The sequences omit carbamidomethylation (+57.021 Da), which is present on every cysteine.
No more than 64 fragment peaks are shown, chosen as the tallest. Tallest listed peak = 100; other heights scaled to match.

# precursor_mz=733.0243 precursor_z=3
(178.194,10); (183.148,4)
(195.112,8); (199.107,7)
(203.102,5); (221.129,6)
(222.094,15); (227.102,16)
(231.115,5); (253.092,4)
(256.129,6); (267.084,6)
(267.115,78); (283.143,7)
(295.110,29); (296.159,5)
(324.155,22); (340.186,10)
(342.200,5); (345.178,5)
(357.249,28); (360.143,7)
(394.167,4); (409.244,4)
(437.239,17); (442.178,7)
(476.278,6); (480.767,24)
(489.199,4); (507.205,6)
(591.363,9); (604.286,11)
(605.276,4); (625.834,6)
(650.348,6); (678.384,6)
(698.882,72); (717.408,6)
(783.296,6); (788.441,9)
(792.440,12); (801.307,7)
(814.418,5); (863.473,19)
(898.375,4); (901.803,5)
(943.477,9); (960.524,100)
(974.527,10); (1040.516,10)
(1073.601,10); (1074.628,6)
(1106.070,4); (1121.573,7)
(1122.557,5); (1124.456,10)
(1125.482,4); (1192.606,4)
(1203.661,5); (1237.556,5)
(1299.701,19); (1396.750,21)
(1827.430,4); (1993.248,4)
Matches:
- MYFTEEPPELPANSPHPLK, probability 0.99
Molecular formula: C101H149N23O30S | Error: -2.3 ppm | Share of listed intensity explained: 74% | From protein: H(+)/Cl(-) exchange transporter 4 (CLCN4, P51793) | Protein positions: 674-692 | Organism: Homo sapiens | Observed mass: 2196.051 Da | Specificity: one end was not made by the enzyme
Interpreted peaks:
(178.194,10) <?>; (183.148,4) <?>
(195.112,8) <PP internal>; (199.107,7) <EP-CO internal>
(203.102,5) <?>; (221.129,6) <?>
(222.094,15) <?>; (227.102,16) <EP internal>
(231.115,5) <?>; (253.092,4) <?>
(256.129,6) <?>; (267.084,6) <?>
(267.115,78) <a2>; (283.143,7) <?>
(295.110,29) <b2>; (296.159,5) <?>
(324.155,22) <EPP internal>; (340.186,10) <PEL internal>
(342.200,5) <?>; (345.178,5) <?>
(357.249,28) <y3>; (360.143,7) <?>
(394.167,4) <?>; (409.244,4) <?>
(437.239,17) <PPEL internal>; (442.178,7) <b3>
(476.278,6) <?>; (480.767,24) <y9^2>
(489.199,4) <?>; (507.205,6) <FTEE internal>
(591.363,9) <y5>; (604.286,11) <PANSPH internal>
(605.276,4) <?>; (625.834,6) <?>
(650.348,6) <y12^2>; (678.384,6) <y6>
(698.882,72) <y13^2>; (717.408,6) <?>
(783.296,6) <b6-H2O>; (788.441,9) <?>
(792.440,12) <y7>; (801.307,7) <b6>
(814.418,5) <?>; (863.473,19) <y8>
(898.375,4) <b7>; (901.803,5) <?>
(943.477,9) <y17-NH3^2>; (960.524,100) <y9>
(974.527,10) <?>; (1040.516,10) <?>
(1073.601,10) <y10>; (1074.628,6) <?>
(1106.070,4) <?>; (1121.573,7) <?>
(1122.557,5) <?>; (1124.456,10) <b9>
(1125.482,4) <?>; (1192.606,4) <?>
(1203.661,5) <?>; (1237.556,5) <b10>
(1299.701,19) <y12>; (1396.750,21) <y13>
(1827.430,4) <?>; (1993.248,4) <?>

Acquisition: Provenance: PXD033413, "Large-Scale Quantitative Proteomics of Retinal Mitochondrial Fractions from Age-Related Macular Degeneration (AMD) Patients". Organism: Homo sapiens. Sample conditions: material: retinal pigment epithelium, organelle-enriched fraction; clinical group: early AMD (Minnesota Grading System stage 2). Enzymatic digestion was performed using trypsin. The data come from Orbitrap Fusion Lumos.